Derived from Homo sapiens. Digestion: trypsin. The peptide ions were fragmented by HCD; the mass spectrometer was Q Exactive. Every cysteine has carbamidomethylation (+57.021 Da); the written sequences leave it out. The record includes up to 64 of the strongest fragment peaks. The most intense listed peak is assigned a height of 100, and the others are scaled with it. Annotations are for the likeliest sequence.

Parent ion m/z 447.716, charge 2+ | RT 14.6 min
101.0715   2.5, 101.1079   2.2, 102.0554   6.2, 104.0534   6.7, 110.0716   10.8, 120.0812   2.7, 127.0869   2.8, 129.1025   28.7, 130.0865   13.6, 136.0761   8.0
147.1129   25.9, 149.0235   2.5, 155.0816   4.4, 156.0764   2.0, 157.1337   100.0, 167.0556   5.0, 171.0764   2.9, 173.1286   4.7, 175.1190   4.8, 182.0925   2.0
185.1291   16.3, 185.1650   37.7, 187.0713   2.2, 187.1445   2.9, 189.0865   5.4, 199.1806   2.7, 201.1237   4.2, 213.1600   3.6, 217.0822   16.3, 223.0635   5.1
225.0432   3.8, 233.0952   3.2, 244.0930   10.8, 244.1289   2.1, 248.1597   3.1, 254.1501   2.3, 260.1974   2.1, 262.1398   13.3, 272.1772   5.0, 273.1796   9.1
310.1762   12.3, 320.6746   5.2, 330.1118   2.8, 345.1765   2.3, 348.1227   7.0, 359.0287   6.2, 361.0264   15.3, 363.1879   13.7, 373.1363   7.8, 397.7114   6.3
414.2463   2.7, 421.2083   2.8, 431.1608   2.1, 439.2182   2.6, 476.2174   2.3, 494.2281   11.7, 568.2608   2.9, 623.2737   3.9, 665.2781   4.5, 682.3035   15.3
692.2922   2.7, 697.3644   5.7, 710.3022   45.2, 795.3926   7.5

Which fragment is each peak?
147.1129 = y1+ +K, 262.1398 = y2+ +D, 363.1879 = y3+ +T, 494.2281 = y4+ +M, 623.2737 = y5+ +E, 710.3022 = y6+ +S, 185.1291 = b2+ +AI, 129.1025 = y1-H2O+, 130.0865 = y1-NH3+, 244.1289 = y2-H2O+, 345.1765 = y3-H2O+, 476.2174 = y4-H2O+, 692.2922 = y6-H2O+, 254.1501 = b3-H2O+, 157.1337 = a2+, 173.1286 = int IS-CO, 189.0865 = int SE-CO, 201.1237 = int IS, 217.0822 = int SE, 233.0952 = int MT, 330.1118 = int SEM-H2O, 348.1227 = int SEM, 101.1079 = immonium K, 102.0554 = immonium E, 104.0534 = immonium M

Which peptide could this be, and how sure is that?
AISEMTDK (near certain)

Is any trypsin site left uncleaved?
None.

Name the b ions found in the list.
b2.

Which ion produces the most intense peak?
m/z 157.1337 is identified as a2+, representing the first 2 residues (AI), charge 1+, minus CO.

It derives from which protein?
ADP-ribosylation factor 4 (ARF4, P18085), residues 135 to 142.